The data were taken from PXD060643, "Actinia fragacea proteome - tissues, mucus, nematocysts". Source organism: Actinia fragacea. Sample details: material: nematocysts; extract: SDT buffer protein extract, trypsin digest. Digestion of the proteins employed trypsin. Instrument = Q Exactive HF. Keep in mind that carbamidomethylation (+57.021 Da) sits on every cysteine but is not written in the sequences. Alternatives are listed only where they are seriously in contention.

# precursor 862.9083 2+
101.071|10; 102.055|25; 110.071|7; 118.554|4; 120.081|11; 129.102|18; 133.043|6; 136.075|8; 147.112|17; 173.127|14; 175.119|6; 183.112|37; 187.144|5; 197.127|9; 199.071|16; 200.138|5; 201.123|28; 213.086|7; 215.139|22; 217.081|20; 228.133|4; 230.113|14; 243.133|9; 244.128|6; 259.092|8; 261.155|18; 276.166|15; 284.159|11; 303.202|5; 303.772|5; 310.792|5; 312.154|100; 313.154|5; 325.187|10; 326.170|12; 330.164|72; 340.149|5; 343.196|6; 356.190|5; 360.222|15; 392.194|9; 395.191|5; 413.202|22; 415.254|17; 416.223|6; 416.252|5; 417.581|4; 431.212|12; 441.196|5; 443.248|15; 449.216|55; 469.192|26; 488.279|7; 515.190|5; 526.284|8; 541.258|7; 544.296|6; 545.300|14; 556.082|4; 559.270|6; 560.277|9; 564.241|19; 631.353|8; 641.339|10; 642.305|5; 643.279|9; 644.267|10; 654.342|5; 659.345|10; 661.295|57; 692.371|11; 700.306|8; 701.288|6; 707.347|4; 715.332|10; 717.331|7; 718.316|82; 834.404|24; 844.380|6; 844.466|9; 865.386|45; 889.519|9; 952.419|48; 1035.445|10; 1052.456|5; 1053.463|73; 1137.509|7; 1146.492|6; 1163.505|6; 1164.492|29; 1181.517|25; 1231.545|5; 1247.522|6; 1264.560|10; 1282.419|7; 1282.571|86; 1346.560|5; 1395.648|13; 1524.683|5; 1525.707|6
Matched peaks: 312.154 = b3-H2O | 1282.571 = y12 | 718.316 = y7 | 1053.463 = y10 | 330.164 = b3 | 661.295 = y6 | 449.216 = y4 | 952.419 = y9 | 865.386 = y8 | 183.112 = b2-H2O | 1164.492 = y11-NH3 | 201.123 = b2 | 1181.517 = y11 | 102.055 = E immonium | 215.139 = IT internal | 217.081 = SE internal | 564.241 = y5 | 261.155 = y2 | 129.102 = y1-H2O | 415.254 = a4 | 147.112 = y1 | 199.071 = SE-H2O internal | 443.248 = b4 | 230.113 = TQ internal | 173.127 = a2 | 1395.648 = y13 | 431.212 = SEIT internal | 120.081 = F immonium | 1264.560 = y12-H2O | 1035.445 = y10-H2O | 644.267 = y6-NH3 | 101.071 = Q immonium | 325.187 = ITQ-H2O internal | 243.133 = EI internal | 197.127 = IT-H2O internal | 392.194 = y3 | 526.284 = b5-H2O | 213.086 = PN[+0.9840] internal | 701.288 = y7-NH3 | 1163.505 = y11-H2O | 343.196 = ITQ internal | 544.296 = b5 | 244.128 = y2-NH3 | 654.342 = b6-H2O | 1524.683 = y14 | 187.144 = IT-CO internal | 515.190 = PN[+0.9840]GMN internal
Top candidate: LSEITQTSFGPN[+0.9840]GMNK (confidence 0.99)
Theoretical neutral mass: 1723.8087 Da | Backbone bonds with an ion: 14 of 15 | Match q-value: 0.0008 | Neutral mass: 1723.802 Da